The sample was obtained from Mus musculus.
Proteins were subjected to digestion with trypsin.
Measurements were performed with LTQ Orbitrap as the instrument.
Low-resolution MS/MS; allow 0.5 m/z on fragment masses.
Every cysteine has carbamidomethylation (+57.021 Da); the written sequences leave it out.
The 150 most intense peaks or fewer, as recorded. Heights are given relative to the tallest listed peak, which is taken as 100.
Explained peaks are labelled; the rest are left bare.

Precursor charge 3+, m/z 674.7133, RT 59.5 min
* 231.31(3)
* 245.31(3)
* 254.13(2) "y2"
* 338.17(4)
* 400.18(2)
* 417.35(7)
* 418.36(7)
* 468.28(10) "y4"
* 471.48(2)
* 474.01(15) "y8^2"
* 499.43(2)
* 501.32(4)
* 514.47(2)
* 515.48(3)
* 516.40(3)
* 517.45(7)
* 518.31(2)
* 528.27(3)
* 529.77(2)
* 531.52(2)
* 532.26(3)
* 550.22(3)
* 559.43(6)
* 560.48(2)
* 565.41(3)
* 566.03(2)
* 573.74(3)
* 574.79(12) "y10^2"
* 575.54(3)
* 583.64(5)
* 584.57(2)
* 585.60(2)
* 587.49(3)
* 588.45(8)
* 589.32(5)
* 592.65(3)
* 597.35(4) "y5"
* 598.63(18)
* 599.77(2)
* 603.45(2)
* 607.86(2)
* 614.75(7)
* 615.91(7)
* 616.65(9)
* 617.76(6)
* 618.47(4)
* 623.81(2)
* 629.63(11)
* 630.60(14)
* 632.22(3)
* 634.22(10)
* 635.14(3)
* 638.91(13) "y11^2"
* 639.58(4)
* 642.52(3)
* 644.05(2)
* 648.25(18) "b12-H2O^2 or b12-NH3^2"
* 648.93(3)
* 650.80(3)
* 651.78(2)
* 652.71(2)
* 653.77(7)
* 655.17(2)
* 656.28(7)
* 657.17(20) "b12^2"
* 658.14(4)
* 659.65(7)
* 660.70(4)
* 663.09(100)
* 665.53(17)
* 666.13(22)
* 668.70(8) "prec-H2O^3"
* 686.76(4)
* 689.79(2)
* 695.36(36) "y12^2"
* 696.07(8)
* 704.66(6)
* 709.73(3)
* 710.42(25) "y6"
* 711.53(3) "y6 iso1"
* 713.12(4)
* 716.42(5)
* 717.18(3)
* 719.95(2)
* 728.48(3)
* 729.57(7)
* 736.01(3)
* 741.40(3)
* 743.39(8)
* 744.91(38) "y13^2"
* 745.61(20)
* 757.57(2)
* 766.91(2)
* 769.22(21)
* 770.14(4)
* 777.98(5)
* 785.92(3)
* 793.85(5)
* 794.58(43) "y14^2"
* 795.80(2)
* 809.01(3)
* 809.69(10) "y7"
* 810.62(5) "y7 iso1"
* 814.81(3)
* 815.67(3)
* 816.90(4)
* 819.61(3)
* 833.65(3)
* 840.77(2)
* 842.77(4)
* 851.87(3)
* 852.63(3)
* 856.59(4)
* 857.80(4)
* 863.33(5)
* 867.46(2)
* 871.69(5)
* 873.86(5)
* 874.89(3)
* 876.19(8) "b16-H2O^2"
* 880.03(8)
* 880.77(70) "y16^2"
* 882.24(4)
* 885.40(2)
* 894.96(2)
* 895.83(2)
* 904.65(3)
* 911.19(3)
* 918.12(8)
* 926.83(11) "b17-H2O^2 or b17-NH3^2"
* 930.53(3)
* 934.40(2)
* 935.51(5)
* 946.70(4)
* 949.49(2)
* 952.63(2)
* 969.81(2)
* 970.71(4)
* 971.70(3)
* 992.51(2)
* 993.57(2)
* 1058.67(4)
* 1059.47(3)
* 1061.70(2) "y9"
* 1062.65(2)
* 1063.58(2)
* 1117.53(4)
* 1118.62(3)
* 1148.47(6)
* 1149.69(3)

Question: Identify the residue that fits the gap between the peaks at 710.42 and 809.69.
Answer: The spacing comes out at 99.27. That corresponds to valine (V), residue mass 99.07.

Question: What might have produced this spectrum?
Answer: QK[Label:13C(6)]GDVVLQSDHVIETLTK[Label:13C(6)] (99%)

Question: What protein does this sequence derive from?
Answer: Unconventional myosin-Ic (Myo1c, Q9WTI7), residues 988 to 1005.

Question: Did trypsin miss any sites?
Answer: No missed cleavages.

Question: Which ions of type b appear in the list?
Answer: b12.